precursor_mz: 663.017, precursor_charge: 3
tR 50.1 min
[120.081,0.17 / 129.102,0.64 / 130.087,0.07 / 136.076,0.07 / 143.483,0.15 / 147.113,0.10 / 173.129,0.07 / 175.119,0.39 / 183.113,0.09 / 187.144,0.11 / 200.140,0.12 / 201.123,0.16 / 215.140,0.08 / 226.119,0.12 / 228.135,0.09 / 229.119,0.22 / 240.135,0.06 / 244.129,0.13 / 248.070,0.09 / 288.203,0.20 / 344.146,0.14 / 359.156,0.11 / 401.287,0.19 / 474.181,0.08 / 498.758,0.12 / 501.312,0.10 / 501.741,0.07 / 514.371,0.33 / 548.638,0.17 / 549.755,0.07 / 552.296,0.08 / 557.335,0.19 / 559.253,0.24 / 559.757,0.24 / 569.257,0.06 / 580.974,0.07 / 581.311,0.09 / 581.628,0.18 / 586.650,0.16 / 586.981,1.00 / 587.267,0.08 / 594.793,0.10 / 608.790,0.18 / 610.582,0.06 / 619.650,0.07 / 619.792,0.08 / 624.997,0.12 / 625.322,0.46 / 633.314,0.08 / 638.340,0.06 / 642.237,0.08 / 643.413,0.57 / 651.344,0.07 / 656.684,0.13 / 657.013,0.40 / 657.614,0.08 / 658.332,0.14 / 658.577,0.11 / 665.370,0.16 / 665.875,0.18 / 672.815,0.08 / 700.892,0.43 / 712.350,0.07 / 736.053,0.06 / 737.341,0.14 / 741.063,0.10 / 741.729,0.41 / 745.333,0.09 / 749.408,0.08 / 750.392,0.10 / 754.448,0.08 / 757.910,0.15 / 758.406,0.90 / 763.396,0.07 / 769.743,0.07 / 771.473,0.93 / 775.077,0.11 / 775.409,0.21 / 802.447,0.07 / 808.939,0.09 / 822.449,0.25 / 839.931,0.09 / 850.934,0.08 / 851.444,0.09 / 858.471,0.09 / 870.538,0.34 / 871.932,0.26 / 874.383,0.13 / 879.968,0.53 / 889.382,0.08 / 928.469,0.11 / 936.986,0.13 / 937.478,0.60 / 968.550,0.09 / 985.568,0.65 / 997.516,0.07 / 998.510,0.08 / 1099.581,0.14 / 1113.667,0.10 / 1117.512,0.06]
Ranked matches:
1) IDDKDASQ(+0.98)KDVQELLLR: 99%
Mods: deamidation on Q8
Chemical formula: C84H143N23O32
Calculated monoisotopic mass: 1986.0269 Da
Fragment ions:
175.119  y1+
200.140  internal-VQ-CO
201.123  a2+
228.135  internal-VQ
229.119  b2+
244.129  internal-DK
288.203  y2+
344.146  b3+
359.156  internal-DDK
401.287  y3+
474.181  internal-DDKD
501.741  b9++
514.371  y4+
548.638  y14+++
557.335  y9++
559.253  b10++
559.757  b10++ isotope
569.257  b5-H2O+
586.981  y15+++
587.267  b5+
608.790  b11++
625.322  y16+++
643.413  y5+
657.013  precursor-H2O+++
665.370  y11++
665.875  y11++ isotope
672.815  b12++
700.892  y12++
737.341  b13++
745.333  b7+
754.448  y6-NH3+
758.406  y13++
771.473  y6+
822.449  y14++
870.538  y7+
874.383  b8+
879.968  y15++
928.469  y16-H2O++
937.478  y16++
968.550  y8-NH3+
985.568  y8+
1113.667  y9+
1117.512  b10+

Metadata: The sample was sourced from Caenorhabditis elegans. Proteins were cut into peptides with trypsin. Spectra were acquired on Orbitrap Ascend.